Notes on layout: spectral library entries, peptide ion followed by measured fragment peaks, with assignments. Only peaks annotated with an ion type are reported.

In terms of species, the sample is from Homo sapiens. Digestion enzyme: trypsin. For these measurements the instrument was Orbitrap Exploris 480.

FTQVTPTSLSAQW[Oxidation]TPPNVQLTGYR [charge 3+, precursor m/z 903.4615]
#1 120.081 [7] immonium F
#2 212.104 [3] int PN
#3 214.154 [14] int QL-CO
#4 231.113 [5] b(2)-H2O
#5 242.148 [11] int QL
#6 249.124 [3] b(2)
#7 329.182 [3] int TQV
#8 359.171 [9] b(3)-H2O
#9 377.184 [9] b(3)
#10 399.223 [3] int VTPT
#11 476.251 [7] b(4)
#12 486.254 [3] int PTSLS
#13 496.251 [4] y(4)
#14 524.283 [8] y(9) 2+
#15 557.293 [4] int PTSLSA
#16 559.287 [4] b(5)-H2O
#17 572.809 [73] y(10) 2+
#18 577.301 [7] b(5)
#19 609.337 [4] y(5)
#20 715.365 [17] y(12)-H2O 2+
#21 737.394 [7] y(6)
#22 836.464 [4] y(7)
#23 844.424 [3] b(8)-H2O
#24 950.500 [13] y(8)
#25 957.506 [3] b(9)-H2O
#26 1044.537 [2] b(10)-H2O
#27 1047.558 [22] y(9)
#28 1127.587 [6] y(10)-NH3
#29 1144.611 [100] y(10)
#30 1245.658 [13] y(11)
#31 1429.722 [19] y(12)-H2O
#32 1447.735 [13] y(12)
#33 1557.782 [3] y(13)-H2O
P(correct): 90%

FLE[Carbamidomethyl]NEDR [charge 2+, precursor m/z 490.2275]
#1 120.081 [100] immonium F
#2 175.119 [22] y(1)
#3 233.164 [44] a(2)
#4 290.146 [11] y(2)
#5 416.696 [2] y(6) 2+
#6 419.186 [5] y(3)
#7 447.224 [2] b(3)
#8 516.208 [5] y(4)-NH3
#9 533.231 [33] y(4)
#10 719.296 [87] y(5)
#11 815.353 [2] y(6)-NH3
#12 832.380 [34] y(6)
P(correct): 90%